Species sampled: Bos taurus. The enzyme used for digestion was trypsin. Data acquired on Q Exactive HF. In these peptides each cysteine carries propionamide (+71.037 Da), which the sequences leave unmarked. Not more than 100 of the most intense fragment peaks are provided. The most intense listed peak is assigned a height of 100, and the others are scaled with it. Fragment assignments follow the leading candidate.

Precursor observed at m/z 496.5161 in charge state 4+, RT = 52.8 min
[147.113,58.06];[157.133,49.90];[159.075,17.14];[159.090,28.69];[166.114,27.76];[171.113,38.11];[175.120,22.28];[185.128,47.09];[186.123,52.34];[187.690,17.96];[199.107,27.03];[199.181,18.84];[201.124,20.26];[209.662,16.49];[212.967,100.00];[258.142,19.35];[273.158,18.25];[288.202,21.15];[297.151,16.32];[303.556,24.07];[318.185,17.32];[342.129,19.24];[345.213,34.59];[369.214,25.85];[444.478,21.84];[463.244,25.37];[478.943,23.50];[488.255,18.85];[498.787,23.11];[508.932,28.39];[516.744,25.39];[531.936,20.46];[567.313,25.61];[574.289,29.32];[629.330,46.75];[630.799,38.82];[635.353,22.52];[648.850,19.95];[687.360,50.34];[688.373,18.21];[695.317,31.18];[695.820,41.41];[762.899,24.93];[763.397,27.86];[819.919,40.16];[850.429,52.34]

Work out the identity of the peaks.
147.113 y1, 318.185 b6(2+), 345.213 y3, 498.787 b9(2+), 508.932 b13(3+), 567.313 b10(2+), 574.289 y5, 629.330 y16(3+), 635.353 b6, 648.850 b11(2+), 687.360 y6, 762.899 b13(2+), 763.397 b13(2+) M+1, 819.919 b14(2+), 850.429 y7

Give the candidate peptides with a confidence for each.
PNRPLGLFTHYIDNPTK (confidence 99%)

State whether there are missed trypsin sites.
None were missed.